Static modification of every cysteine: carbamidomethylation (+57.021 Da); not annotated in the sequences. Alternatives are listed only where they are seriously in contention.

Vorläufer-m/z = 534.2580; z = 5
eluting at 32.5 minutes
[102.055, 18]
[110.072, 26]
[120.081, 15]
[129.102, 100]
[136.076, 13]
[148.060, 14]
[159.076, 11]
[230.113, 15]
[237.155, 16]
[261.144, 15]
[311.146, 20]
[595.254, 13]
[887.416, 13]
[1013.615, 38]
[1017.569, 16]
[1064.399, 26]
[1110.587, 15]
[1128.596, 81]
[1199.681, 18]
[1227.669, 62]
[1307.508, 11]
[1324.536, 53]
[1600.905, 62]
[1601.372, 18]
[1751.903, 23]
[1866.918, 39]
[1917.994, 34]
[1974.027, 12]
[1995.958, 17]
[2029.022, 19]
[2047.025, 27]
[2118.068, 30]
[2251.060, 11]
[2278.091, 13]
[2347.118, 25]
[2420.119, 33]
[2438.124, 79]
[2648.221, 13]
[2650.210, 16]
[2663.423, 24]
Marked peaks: 1917.994 (y17), 2047.025 (y18), 2118.068 (y19), 2278.091 (y20), 2438.124 (y21), 230.113 (b2), 1064.399 (b9), 129.102 (y1-H2O), 2029.022 (y18-H2O), 2420.119 (y21-H2O), 102.055 (imm E)
Peptide call: TQCCAEADKESCLTPKLDGVKEK
Match probability: 0.85
Close rivals: none close
Calculated mass: 2666.2350 Da | Precursor error: +7.0 ppm | Matched intensity: 36% | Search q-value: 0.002 | Species: Mus musculus | Order taken from the database: T1-Q2, A7-K9, E10-K23

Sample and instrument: The sample originates from Mus musculus. Recorded for this sample: extract: 80% acetonitrile supernatant, HLB solid phase extraction, reduced and alkylated peptides. Protease digestion: not performed. The peptides were measured on Q Exactive.